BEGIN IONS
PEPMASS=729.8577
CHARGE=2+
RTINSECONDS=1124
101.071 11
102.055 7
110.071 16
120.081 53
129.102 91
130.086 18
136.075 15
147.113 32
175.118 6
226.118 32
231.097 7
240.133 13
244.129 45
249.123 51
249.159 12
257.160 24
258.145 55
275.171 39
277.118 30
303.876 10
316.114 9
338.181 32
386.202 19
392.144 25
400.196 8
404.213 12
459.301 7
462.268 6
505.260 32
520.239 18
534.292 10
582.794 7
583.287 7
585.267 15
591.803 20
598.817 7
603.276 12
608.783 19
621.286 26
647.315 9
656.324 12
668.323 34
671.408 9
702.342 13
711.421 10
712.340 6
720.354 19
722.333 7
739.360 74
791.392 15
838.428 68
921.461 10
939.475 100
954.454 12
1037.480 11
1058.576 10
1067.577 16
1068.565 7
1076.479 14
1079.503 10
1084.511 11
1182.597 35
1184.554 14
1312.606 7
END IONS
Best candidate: FEDKTVAYTEQK
ID confidence: 0.99
Lower-ranked matches: nothing close
Modifications: none; Chemical formula: C65H99N15O23; Calculated mass: 1457.7038 Da; Explained intensity: 80%; From protein: Protein disulfide-isomerase A3 (PDIA3, P30101); Protein's organism: Homo sapiens; Order not shown by the fragments: none
Assignments: 101.071 = imm(Q), 102.055 = imm(E), 120.081 = imm(F), 129.102 = y1-H2O, 130.086 = y1-NH3, 136.075 = imm(Y), 147.113 = y1, 231.097 = int. TE, 244.129 = int. DK, 249.123 = a2, 257.160 = y2-H2O, 258.145 = y2-NH3, 275.171 = y2, 277.118 = b2, 386.202 = y3-H2O, 392.144 = b3, 404.213 = y3, 505.260 = y4, 520.239 = b4, 534.292 = y9²⁺, 582.794 = y10-H2O²⁺, 583.287 = y10-NH3²⁺, 591.803 = y10²⁺, 603.276 = b5-H2O, 621.286 = b5, 647.315 = y11-H2O²⁺, 656.324 = y11²⁺, 668.323 = y5, 702.342 = b6-H2O, 720.354 = b6, 722.333 = y6-NH3, 739.360 = y6, 791.392 = b7, 838.428 = y7, 921.461 = y8-H2O, 939.475 = y8, 954.454 = b8, 1067.577 = y9, 1182.597 = y10, 1184.554 = b10, 1312.606 = b11

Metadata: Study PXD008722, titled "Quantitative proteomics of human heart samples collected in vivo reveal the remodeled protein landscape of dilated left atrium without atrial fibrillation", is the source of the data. Sample origin: Homo sapiens. Conditions of this sample: material: right atrium biopsy; clinical group: mitral valve regurgitation; fraction: 3. Digestion enzyme: trypsin. Spectra were recorded on Q Exactive using HCD fragmentation.